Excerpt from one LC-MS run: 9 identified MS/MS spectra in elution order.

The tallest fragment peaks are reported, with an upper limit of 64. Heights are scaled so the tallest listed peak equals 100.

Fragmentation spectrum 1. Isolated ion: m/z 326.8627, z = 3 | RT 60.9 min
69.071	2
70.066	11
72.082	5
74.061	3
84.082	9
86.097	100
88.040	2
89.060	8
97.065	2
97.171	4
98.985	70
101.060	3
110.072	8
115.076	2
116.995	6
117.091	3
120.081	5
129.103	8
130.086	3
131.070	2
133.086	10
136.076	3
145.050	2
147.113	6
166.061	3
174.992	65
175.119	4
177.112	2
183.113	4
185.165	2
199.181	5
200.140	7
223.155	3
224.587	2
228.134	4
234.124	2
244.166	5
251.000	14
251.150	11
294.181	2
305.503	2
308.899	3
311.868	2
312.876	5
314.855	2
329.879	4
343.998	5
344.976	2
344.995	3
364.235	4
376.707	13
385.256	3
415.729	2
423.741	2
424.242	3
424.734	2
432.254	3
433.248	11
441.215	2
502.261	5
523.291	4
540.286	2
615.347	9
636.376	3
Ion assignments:
  86.10 imm(L/I)
  376.71 y7++
  70.07 imm(P)
  433.25 y8++
  615.35 y6
  84.08 imm(K-NH3)
  129.10 y1-H2O
  110.07 imm(H)
  147.11 y1
  502.26 y5
  199.18 a2
  244.17 y2
  364.24 b3
  130.09 y1-NH3
  424.24 y8-H2O++
  74.06 y1++
  424.73 y8-NH3++
Likeliest peptide: LLHLGNSPK
ID confidence: very high
Close rivals: none
Cleavages seen: 6 of 8

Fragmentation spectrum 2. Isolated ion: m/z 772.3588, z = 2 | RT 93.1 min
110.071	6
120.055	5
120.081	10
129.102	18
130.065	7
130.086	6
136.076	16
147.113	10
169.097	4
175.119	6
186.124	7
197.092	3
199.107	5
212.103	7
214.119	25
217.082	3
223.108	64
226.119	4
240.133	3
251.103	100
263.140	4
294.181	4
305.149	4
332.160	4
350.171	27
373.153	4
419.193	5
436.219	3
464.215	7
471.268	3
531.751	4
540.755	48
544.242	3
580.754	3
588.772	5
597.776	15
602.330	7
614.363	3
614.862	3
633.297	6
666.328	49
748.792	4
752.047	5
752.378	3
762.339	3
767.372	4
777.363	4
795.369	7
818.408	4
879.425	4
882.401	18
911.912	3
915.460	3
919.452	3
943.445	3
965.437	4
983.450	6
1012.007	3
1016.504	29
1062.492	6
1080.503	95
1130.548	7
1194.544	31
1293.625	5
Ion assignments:
  251.10 b2
  1080.50 y9
  223.11 a2
  666.33 y5
  540.76 y9++
  1194.54 y10
  1016.50 y9-CH4SO
  350.17 b3
  214.12 internal-VN
  129.10 y1-H2O
  882.40 y7
  136.08 imm(Y)
  597.78 y10++
  120.08 imm(F)
  147.11 y1
  1130.55 y10-CH4SO
  464.22 b4
  602.33 y5-CH4SO
  212.10 internal-NP
  186.12 internal-VN-CO
  795.37 y6
  983.45 y8
  130.09 y1-NH3
  1062.49 y9-H2O
  588.77 y10-H2O++
  1293.63 y11
  199.11 internal-PT
  818.41 y7-CH4SO
  777.36 y6-H2O
  965.44 y8-H2O
  531.75 y9-H2O++
  226.12 internal-PQ
  373.15 internal-PQM[Oxidation]
  263.14 internal-YV
  332.16 b3-H2O
  294.18 y2
  919.45 y8-CH4SO
  217.08 internal-SE
  544.24 b5-NH3
  436.22 a4
Likeliest peptide: SYVNPTSEPQM[Oxidation]FK
ID confidence: very high
Close rivals: none
Cleavages seen: 9 of 12

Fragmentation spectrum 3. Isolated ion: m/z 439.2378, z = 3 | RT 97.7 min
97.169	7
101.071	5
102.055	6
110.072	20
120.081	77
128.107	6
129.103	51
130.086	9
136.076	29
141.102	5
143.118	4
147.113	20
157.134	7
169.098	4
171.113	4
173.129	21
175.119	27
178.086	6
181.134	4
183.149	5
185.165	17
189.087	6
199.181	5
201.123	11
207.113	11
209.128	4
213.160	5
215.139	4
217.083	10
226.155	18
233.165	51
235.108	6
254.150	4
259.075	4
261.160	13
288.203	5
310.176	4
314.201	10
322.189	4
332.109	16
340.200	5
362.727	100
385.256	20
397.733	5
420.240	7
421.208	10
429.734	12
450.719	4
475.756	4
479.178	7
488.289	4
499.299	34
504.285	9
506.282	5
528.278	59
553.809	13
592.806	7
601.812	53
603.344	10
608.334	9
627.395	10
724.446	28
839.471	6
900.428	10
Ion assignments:
  362.73 y6++
  120.08 imm(F)
  528.28 y9++
  601.81 y10++
  233.17 a2
  499.30 y4
  724.45 y6
  175.12 y1
  385.26 y3
  226.16 internal-PK
  332.11 internal-SED
  261.16 b2
  207.11 internal-FS-CO
  314.20 y5++
  217.08 internal-SE
  627.40 y5
  479.18 internal-FSED
  592.81 y10-H2O++
  420.24 y7++
  102.06 imm(E)
  189.09 internal-SE-CO
  235.11 internal-FS
  839.47 y7
  288.20 y2
  340.20 internal-PKN
  475.76 y8-H2O++
Likeliest peptide: LFSEDPKNPLR
ID confidence: very high
Close rivals: none
Cleavages seen: 9 of 10

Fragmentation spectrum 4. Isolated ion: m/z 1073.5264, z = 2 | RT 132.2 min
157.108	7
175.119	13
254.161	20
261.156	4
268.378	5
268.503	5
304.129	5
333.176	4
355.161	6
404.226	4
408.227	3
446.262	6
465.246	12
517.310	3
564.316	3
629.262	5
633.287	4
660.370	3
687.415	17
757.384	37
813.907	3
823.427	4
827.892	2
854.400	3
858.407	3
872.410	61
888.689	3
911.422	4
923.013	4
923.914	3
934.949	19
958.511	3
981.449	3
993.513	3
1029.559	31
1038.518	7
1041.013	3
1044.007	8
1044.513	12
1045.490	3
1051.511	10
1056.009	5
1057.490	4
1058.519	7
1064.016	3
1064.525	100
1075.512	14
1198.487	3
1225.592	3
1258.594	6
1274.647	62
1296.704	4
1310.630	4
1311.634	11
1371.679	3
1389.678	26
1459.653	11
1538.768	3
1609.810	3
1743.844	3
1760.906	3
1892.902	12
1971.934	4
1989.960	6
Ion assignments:
  1064.53 prec-H2O++
  1274.65 y12
  872.41 b8
  757.38 b7
  1389.68 y13
  254.16 b2
  687.42 y7
  175.12 y1
  1892.90 y18
  1459.65 b13
  157.11 y1-H2O
  1989.96 y19
  1971.93 b19
  1057.49 b10
  911.42 b9-H2O
  404.23 y4
  854.40 b8-H2O
  517.31 y5
  1371.68 y13-H2O
Likeliest peptide: RPLTSSDDGQWSEGLISAAR
ID confidence: high
Close rivals: none
Cleavages seen: 9 of 19

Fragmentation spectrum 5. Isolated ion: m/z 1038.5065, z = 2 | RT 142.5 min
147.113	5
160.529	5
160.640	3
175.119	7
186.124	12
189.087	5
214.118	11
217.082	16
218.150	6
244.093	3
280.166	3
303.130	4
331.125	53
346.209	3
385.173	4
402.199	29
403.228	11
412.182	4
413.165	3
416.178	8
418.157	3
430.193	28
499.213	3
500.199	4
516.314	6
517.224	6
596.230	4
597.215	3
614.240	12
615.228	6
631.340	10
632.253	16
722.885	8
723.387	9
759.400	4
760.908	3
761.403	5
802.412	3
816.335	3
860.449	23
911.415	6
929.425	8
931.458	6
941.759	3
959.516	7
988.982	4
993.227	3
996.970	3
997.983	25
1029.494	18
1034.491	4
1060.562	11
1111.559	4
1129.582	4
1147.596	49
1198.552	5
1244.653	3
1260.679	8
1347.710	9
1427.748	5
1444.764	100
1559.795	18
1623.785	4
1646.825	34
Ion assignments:
  1444.76 y14
  331.13 b3
  1147.60 y11
  1646.83 y16
  402.20 a4
  430.19 b4
  860.45 y8
  1559.80 y15
  1029.49 prec-H2O++
  217.08 b2
  632.25 b6
  186.12 internal-NV-CO
  614.24 b6-H2O
  1060.56 y10
  403.23 y4
  214.12 internal-NV
  631.34 y6
  723.39 y14++ 13C
  1347.71 y13
  722.89 y14++
  929.43 b9
  416.18 internal-NVSD
  1260.68 y12
  959.52 y9
  911.42 b9-H2O
  615.23 b6-NH3
  517.22 b5
  516.31 y5
  218.15 y2
  1198.55 b12-H2O
  189.09 a2
  147.11 y1
  1427.75 y14-NH3
  303.13 a3
  412.18 b4-H2O
  759.40 y7
  1129.58 y11-H2O
  500.20 b5-NH3
  346.21 y3
  816.34 b8
  499.21 b5-H2O
  244.09 internal-EN
  413.17 b4-NH3
Likeliest peptide: SENVSDPSISTVTQDLGQAK
ID confidence: very high
Close rivals: none
Cleavages seen: 18 of 19

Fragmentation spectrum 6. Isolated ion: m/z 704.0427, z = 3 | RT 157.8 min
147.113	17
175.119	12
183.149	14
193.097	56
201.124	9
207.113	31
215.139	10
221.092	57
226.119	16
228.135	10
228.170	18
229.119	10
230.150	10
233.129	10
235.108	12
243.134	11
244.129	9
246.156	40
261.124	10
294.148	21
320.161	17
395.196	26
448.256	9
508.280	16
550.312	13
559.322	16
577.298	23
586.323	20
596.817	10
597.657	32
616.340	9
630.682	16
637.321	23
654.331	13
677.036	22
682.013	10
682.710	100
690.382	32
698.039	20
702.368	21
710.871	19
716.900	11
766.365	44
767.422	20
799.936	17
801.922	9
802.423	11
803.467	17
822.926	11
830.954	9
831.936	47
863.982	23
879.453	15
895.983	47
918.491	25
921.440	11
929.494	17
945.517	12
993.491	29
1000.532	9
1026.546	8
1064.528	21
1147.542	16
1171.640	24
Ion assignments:
  682.71 prec-CH4SO+++
  221.09 b2
  193.10 a2
  895.98 y15++
  831.94 y14++
  766.37 y6
  597.66 y15+++
  690.38 b6
  993.49 y8
  395.20 y3
  918.49 b8
  637.32 y5
  863.98 y15-CH4SO++
  577.30 b5
  1064.53 y9
  702.37 y6-CH4SO
  294.15 y2
  698.04 prec-H2O+++
  710.87 y12++
  228.17 internal-VK
  803.47 b7
  320.16 b3
  147.11 y1
  929.49 y8-CH4SO
  799.94 y14-CH4SO++
  630.68 y16+++
  559.32 b10++
  508.28 y4
  879.45 y7
  654.33 y11++
  550.31 b10-H2O++
  945.52 y16++
  822.93 y14-H2O++
  243.13 internal-EI
  802.42 b14++ 13C
  229.12 internal-LD
  596.82 y10++
  215.14 internal-IT
  228.14 internal-NL
  230.15 y2-CH4SO
  1000.53 y9-CH4SO
  801.92 b14++
  201.12 internal-LD-CO
  616.34 b11++
  448.26 b4
  244.13 internal-DK
Likeliest peptide: GYVKEILDKANLEEITM[Oxidation]K
ID confidence: very high
Close rivals: none
Cleavages seen: 16 of 17

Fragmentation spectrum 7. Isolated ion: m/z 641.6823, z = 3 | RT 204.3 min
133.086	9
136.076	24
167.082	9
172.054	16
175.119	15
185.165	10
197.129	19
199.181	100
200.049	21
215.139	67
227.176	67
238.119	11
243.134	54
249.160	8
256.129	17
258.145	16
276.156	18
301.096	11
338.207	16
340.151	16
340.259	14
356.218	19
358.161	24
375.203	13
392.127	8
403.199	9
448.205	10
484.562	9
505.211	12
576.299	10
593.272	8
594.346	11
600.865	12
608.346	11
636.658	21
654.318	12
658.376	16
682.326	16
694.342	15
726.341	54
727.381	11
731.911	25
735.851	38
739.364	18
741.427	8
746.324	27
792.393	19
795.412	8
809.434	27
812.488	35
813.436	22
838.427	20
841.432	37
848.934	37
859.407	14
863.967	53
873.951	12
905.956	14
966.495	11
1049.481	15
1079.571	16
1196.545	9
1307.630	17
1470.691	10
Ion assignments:
  199.18 a2
  227.18 b2
  735.85 y11++
  848.93 y13++
  136.08 imm(Y)
  838.43 y7
  792.39 y12++
  276.16 y2
  739.36 y6
  1307.63 y10
  1079.57 y9
  258.15 y2-H2O
  340.26 b3
  505.21 internal-LYC[Nethylmaleimide]
  654.32 y10++
  966.50 y8
  576.30 y5
  1470.69 y11
  448.21 y4
Likeliest peptide: IILLYC[Nethylmaleimide]LQVYKGDEK
ID confidence: very high
Close rivals: none
Cleavages seen: 11 of 14

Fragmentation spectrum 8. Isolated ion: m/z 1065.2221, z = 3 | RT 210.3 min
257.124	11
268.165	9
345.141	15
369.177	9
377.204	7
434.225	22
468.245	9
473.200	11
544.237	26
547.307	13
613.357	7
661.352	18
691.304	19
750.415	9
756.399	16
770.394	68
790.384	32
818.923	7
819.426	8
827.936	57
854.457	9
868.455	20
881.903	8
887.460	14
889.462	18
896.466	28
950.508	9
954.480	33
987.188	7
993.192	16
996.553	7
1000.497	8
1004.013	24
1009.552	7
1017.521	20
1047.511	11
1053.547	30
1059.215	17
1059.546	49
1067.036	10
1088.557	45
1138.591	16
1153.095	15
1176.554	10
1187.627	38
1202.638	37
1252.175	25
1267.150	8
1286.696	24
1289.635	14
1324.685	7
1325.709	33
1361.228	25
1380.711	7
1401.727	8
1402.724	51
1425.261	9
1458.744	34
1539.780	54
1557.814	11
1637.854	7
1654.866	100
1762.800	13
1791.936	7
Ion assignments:
  1654.87 y16
  770.39 b13++
  827.94 y16++
  1539.78 b13
  1402.72 b12
  1059.55 prec-NH3+++
  1088.56 y10
  1187.63 y11
  1202.64 b22++
  1458.74 y14
  1325.71 y24++
  954.48 b17++
  1053.55 b19++
  896.47 y17++
  544.24 b5
  1361.23 y25++
  1252.18 y23++
  1004.01 b18++
  1286.70 y12
  434.23 y4
  868.46 b15++
  1017.52 y9
  691.30 b6
  889.46 y8
  661.35 y6
  1059.22 prec-H2O+++
  1138.59 y21++
  993.19 y27+++
  1153.10 b21++
  345.14 b3
  887.46 y17-H2O++
  1289.64 b11
  547.31 y5
  1557.81 y15
  257.12 internal-QQ
  473.20 b4
  1047.51 b9
  1176.55 b10
  1425.26 y26++
  369.18 internal-PVGD
  950.51 y26+++
  468.25 internal-PVGDV
  1267.15 b23++
  819.43 y16-NH3++
  1401.73 y13
  1000.50 y9-NH3
  1791.94 y17
  377.20 y3
  818.92 b14++
  1009.55 y19++
  1380.71 b25++
Likeliest peptide: SEQQAFVKEELLHPVGDVVAQVENLGTEK
ID confidence: very high
Close rivals: none
Cleavages seen: 24 of 28

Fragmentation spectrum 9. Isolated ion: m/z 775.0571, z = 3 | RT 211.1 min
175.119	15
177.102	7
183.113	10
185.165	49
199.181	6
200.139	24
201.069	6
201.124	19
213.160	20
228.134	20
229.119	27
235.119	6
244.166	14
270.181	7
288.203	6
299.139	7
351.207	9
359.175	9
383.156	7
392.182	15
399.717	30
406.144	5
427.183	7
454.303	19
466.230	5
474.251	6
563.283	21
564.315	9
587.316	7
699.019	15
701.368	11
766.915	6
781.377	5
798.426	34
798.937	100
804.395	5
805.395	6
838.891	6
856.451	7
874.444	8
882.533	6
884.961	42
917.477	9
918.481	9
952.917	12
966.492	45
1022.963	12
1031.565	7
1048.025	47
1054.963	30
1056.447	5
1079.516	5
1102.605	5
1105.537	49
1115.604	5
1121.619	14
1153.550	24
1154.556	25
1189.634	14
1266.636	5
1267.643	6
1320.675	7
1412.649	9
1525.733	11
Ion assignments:
  798.94 y13++
  1105.54 y18++
  1048.03 y17++
  966.49 y16++
  884.96 y15++
  798.43 y6
  399.72 y6++
  229.12 b2
  201.12 a2
  392.18 b3
  699.02 y17+++
  175.12 y1
  701.37 y5
  1525.73 b13
  564.32 y4
  1412.65 b12
  856.45 y14++
  235.12 internal-PH
  1115.60 y9
Likeliest peptide: IDYYGDPLRDFGLPHFLER
ID confidence: very high
Close rivals: none
Cleavages seen: 12 of 18

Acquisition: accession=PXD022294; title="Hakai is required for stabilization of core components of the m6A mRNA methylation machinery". The analysed material came from Drosophila melanogaster. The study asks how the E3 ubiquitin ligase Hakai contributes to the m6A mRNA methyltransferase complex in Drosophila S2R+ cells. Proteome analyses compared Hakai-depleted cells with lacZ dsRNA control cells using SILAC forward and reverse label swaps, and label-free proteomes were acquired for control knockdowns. Proteins were digested with trypsin. The measurements used Q Exactive Plus as the mass spectrometer and HCD for fragmentation.